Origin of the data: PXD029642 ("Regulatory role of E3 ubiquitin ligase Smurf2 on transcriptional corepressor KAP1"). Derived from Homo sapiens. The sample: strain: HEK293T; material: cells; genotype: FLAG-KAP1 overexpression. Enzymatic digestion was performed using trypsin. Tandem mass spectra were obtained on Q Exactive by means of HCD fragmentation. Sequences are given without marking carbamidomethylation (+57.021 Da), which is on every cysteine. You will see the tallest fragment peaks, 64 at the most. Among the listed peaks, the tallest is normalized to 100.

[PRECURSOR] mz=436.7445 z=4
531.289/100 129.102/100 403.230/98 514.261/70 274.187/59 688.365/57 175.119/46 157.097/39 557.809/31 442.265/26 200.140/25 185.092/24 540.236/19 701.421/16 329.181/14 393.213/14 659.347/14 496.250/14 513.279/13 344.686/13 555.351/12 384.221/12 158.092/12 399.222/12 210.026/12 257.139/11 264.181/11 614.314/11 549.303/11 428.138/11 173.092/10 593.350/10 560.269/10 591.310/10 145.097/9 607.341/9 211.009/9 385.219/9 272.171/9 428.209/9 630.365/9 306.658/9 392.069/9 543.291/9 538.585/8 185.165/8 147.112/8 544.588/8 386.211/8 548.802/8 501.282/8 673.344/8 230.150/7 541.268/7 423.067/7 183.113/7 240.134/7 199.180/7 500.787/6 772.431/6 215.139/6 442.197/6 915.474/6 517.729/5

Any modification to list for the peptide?
No modifications to list.

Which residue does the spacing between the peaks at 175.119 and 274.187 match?
A difference of 99.068 is observed; it matches valine (V), residue mass 99.068.

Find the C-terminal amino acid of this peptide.
Arginine, R.

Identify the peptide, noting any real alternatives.
AKEILTKESNVQEVR
Probability correct: 99%

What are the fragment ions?
y1-NH3 158.09 | y1 175.12 | b2-NH3 183.11 | b2 200.14 | internal LT 215.14 | internal TK 230.15 | y2 274.19 | b3 329.18 | y3-H2O 385.22 | y3 403.23 | b4 442.27 | b9 2+ 500.79 | y4-H2O 513.28 | y4-NH3 514.26 | y4 531.29 | b10-H2O 2+ 548.80 | b10-H2O 2+ 13C 549.30 | b5 555.35 | b10 2+ 557.81 | b11 2+ 607.34

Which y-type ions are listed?
y1, y2, y3 and y4.

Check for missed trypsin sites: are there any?
2, namely after K2 and K7.

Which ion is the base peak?
Ion y4 is the peak at m/z 531.289: the last 4 residues (QEVR), charge 1+.